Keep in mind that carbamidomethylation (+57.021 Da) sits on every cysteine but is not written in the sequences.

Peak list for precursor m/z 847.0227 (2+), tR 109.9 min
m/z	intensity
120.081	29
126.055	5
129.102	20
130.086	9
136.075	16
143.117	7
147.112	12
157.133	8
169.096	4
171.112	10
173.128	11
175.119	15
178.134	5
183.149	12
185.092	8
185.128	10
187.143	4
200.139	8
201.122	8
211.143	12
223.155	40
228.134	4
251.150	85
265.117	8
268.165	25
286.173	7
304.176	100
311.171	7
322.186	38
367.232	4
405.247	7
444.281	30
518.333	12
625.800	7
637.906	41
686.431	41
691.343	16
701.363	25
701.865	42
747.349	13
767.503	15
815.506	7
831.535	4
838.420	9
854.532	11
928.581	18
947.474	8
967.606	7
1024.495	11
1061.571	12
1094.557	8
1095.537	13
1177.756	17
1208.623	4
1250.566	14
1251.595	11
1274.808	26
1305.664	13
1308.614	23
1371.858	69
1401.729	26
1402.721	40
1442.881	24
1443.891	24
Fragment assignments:
147.112  y1 +K
444.281  y4 +PSI
767.503  y7 +PLL
854.532  y8 +S
967.606  y9 +L
1177.756  y11 +PL
1274.808  y12 +P
637.906  y12++
1371.858  y13 +P
686.431  y13++
1442.881  y14 +A
251.150  b2 +HL
322.186  b3 +A
129.102  y1-H2O
130.086  y1-NH3
304.176  b3-H2O
223.155  a2
157.133  internal LA-CO
169.096  internal AP
173.128  internal LS-CO
183.149  internal PL-CO
185.092  internal SP
185.128  internal LA
201.122  internal LS
211.143  internal PL
405.247  internal PPPL
518.333  internal PPPLL
1443.891  y14 isotope
Matches:
1. HLAPPPLLSPLLPSIK 99%
Mass error: -1.8 ppm | Intensity explained: 60% | Backbone bonds with an ion: 9 of 15 | Source protein: Mediator of DNA damage checkpoint protein 1 (MDC1, Q14676) | Taxon: Homo sapiens | Neutral mass: 1692.031 Da | Order not fixed by the main ion series: H1-L2, P6-L7, P10-L12, P13-I15

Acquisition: Species sampled: Homo sapiens. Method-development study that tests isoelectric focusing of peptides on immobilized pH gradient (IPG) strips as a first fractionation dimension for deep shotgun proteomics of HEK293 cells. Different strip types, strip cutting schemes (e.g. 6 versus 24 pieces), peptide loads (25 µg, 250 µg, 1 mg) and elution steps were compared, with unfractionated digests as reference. Sample details: run type: fraction series; strain: HEK293; material: cells; dose: 1 mg peptide; fraction: 06. Proteins were digested with trypsin. Fragmentation was carried out by HCD.